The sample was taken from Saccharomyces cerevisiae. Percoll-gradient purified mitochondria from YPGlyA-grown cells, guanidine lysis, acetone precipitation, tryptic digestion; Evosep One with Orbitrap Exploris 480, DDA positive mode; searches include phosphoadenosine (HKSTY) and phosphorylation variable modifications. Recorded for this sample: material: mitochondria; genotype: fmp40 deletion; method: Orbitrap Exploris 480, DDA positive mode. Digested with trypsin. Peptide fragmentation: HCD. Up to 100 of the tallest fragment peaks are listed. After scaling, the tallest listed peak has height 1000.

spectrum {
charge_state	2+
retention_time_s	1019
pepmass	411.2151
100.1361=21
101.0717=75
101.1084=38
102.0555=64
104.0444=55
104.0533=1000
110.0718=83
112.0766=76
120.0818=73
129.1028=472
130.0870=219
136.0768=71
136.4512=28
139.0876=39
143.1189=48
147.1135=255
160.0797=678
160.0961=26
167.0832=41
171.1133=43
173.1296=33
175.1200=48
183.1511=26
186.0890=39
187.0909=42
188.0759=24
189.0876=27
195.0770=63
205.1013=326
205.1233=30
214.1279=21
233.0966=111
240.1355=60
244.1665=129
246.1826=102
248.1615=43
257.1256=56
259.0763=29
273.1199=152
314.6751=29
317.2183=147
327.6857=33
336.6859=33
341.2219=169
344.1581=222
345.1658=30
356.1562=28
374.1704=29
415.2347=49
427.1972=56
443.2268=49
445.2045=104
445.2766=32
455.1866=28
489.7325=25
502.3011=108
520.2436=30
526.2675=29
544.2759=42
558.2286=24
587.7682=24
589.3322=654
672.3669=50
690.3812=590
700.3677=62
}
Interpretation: MTSGQAVK
Chance of being right: 99%
Runners-up: none
Modified residues: none
Theoretical neutral mass: 820.4113 Da
Mass error: +5.3 ppm
Share of listed intensity explained: 65%
Cleavages seen: 7 of 7
Peptide ends: one end was not made by the enzyme
Order not fixed by the main ion series: none
Fragment assignments: 101.0717 immonium Q; 101.1084 immonium K; 104.0533 immonium M; 129.1028 y1-H2O; 130.0870 y1-NH3; 143.1189 AV-CO internal; 147.1135 y1; 171.1133 AV internal; 186.0890 GQ internal; 189.0876 TS internal; 205.1013 a2; 233.0966 b2; 246.1826 y2; 257.1256 GQA internal; 273.1199 SGQ internal; 317.2183 y3; 336.6859 y7-H2O^2; 344.1581 SGQA internal; 374.1704 TSGQ internal; 445.2766 y4; 502.3011 y5; 589.3322 y6; 672.3669 y7-H2O; 690.3812 y7